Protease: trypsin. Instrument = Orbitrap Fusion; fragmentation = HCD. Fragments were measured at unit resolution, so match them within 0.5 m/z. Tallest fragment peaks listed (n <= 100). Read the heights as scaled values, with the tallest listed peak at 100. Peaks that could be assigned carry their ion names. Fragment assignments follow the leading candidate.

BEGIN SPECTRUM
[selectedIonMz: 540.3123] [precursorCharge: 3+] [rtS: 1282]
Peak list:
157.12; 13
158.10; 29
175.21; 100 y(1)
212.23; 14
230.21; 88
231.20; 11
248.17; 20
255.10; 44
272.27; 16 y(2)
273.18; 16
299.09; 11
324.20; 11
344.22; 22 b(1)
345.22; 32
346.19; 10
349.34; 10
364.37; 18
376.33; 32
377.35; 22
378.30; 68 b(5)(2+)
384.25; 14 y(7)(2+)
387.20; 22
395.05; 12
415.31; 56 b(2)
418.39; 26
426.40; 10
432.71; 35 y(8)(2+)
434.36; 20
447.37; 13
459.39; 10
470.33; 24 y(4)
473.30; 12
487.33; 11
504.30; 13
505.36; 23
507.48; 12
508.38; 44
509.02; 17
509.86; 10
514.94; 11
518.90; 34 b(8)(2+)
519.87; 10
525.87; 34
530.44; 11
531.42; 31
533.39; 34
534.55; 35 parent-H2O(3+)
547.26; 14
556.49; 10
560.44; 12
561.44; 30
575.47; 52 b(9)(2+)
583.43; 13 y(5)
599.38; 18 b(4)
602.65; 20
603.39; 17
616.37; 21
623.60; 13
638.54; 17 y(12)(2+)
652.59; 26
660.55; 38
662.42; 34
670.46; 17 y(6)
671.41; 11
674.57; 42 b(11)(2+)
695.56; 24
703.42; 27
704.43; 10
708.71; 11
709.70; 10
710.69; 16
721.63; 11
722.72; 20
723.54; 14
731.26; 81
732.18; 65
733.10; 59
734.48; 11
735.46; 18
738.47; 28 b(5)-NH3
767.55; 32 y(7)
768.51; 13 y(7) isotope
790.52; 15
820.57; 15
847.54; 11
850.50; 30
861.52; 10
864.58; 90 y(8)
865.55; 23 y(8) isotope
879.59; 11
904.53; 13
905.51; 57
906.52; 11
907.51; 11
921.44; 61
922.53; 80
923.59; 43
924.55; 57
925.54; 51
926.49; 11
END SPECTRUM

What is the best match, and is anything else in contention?
1. [+229.1629]-NAPSRPPSLPTPR | 0.99

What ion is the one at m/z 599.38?
The ion observed at m/z 599.38 is b(4). It represents the first 4 residues (NAPS), charge 1+.